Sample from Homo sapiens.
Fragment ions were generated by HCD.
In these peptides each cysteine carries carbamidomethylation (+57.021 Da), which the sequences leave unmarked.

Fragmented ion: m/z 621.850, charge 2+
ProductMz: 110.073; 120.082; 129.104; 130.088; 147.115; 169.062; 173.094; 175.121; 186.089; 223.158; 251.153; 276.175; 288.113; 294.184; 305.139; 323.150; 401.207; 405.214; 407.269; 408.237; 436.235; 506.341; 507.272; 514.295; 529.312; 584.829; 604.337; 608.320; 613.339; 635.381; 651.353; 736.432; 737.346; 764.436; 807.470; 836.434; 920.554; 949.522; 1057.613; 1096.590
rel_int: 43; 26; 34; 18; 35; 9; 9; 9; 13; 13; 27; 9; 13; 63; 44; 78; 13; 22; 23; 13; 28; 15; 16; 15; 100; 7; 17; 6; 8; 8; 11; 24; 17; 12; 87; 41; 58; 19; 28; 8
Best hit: GQHLATEVIFK (99%)
Formula: C57H91N15O16
Backbone bonds with an ion: 9 of 10
Organism: Homo sapiens
Observed mass: 1241.685 Da
Fragment annotation: 147.115 (y1), 294.184 (y2), 407.269 (y3), 506.341 (y4), 635.381 (y5), 736.432 (y6), 807.470 (y7), 920.554 (y8), 1057.613 (y9), 529.312 (y9++), 186.089 (b2), 323.150 (b3), 436.235 (b4), 507.272 (b5), 608.320 (b6), 836.434 (b8), 949.522 (b9), 1096.590 (b10), 129.104 (y1-H2O), 130.088 (y1-NH3), 276.175 (y2-H2O), 584.829 (y10-NH3++), 169.062 (b2-NH3), 305.139 (b3-H2O), 408.237 (a4), 613.339 (precursor-NH3++), 173.094 (int. AT), 223.158 (int. HL-CO), 251.153 (int. HL), 401.207 (int. ATEV), 110.073 (H immonium), 120.082 (F immonium)